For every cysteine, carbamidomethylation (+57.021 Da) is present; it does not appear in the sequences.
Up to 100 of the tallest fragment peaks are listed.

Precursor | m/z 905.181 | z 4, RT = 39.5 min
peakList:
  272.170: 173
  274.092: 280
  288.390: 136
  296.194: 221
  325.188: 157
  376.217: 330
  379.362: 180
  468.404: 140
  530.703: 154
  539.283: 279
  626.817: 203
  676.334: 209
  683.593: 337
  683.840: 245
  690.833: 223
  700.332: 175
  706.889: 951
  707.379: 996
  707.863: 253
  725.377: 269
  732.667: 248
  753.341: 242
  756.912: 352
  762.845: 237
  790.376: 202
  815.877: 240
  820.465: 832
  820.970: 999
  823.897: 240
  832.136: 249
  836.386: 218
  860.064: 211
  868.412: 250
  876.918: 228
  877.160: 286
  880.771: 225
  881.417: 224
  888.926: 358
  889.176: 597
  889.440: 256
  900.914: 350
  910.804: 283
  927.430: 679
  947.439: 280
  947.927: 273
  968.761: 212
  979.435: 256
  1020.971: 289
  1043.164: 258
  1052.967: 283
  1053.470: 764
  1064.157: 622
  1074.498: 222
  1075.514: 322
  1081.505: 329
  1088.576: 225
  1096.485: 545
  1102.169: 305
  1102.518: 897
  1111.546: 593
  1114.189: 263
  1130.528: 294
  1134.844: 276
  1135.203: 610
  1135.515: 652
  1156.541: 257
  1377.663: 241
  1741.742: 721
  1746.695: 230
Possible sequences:
#1 LTVDKSRWQEGNVFSCSVM[+15.9949]HEALHNHYTQK - 0.90
Molecular formula: C156H237N47O49S2
Monoisotopic mass: 3616.6940 Da
Identified fragments: 296.194 b3-H2O, 376.217 y3, 539.283 y4, 676.334 y5, 707.863 b12++, 762.845 y12++, 790.376 y6, 836.386 b21+++, 860.064 b22+++, 889.176 precursor-CH4SO++++, 900.914 precursor-NH3++++, 927.430 y7, 947.439 y16-CH4SO++, 979.435 y16++, 1020.971 y17-CH4SO++, 1052.967 y17++, 1081.505 b27+++, 1102.169 y27+++, 1102.518 y18++, 1111.546 y9, 1135.203 y28+++, 1377.663 y11

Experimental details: Organism(s): Homo sapiens. Recorded for this sample: material: urine; method: MStern blot, Q Exactive, 75 min gradient, DDA. Proteolytic enzyme: trypsin. Fragment ions were generated by HCD.